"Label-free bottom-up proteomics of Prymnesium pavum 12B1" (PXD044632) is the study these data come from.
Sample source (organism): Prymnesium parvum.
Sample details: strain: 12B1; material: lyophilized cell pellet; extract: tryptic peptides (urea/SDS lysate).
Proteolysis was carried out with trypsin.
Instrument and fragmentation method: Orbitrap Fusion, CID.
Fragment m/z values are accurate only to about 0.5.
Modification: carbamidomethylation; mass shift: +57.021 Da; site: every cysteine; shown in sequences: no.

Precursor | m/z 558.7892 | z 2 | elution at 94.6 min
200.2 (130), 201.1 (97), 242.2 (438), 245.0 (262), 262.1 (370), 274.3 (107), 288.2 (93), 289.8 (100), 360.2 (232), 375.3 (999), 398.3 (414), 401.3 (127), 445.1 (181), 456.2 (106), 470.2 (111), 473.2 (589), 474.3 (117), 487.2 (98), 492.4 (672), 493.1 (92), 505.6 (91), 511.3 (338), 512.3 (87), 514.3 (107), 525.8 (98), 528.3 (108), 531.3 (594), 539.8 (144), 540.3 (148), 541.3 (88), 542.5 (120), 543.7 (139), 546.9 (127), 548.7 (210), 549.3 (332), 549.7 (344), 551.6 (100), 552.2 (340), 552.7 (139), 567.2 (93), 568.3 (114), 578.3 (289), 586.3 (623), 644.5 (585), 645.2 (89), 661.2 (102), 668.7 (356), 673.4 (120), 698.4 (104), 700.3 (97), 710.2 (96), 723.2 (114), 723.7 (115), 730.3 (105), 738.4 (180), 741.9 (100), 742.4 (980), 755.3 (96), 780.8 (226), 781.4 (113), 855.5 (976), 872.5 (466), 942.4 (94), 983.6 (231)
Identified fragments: y2 = 262.1 | y3 = 375.3 | y4 = 474.3 | y5 = 531.3 | y6 = 644.5 | y8 = 872.5 | b2 = 245.0 | b3 = 360.2 | b4 = 473.2 | b5 = 586.3 | b7 = 742.4 | b8 = 855.5 | b9 = 983.6 | y5-NH3 = 514.3 | b5-H2O = 568.3 | b9²⁺ or y9-H2O²⁺ = 492.4 | parent-H2O²⁺ = 549.7
Rank 1: DEDILGVLKD (confident, 99%)
Chemical formula: C48H81N11O19
Monoisotopic mass: 1115.5710 Da
Share of listed intensity explained: 53%
Backbone bonds with an ion: 8 of 9
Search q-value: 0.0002
Protein: 10 kDa chaperonin (AB1Y20_008404, A0AB34IQD4)
Location: 90-99
Observed mass: 1115.564 Da
Order not fixed by the main ion series: D1-E2